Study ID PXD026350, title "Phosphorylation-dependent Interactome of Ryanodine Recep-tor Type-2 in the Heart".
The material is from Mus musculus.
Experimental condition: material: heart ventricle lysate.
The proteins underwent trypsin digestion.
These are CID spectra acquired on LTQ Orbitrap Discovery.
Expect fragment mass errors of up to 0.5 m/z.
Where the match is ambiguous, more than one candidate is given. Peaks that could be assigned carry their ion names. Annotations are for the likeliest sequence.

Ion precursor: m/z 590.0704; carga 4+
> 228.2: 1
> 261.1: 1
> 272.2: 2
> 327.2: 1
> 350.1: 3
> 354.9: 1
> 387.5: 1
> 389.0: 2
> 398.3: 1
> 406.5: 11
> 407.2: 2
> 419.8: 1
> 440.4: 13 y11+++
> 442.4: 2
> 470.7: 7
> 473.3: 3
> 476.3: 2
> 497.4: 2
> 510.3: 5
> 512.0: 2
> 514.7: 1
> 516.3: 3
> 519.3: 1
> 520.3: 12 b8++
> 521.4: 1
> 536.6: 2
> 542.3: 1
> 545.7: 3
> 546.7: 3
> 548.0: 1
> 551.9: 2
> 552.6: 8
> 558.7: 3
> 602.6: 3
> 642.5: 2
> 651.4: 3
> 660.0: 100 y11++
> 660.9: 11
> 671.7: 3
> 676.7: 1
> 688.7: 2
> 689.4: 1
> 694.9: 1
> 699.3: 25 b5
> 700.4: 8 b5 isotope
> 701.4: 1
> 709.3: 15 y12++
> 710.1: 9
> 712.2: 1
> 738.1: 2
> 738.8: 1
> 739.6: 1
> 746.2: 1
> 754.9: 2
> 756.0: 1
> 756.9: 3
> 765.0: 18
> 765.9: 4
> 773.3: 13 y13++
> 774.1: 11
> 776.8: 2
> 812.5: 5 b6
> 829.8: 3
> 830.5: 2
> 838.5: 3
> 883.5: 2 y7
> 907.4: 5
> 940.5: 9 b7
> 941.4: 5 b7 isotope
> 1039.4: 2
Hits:
1. (+57.02)-RLPQFLQVPSNHEHIEVTR - 65%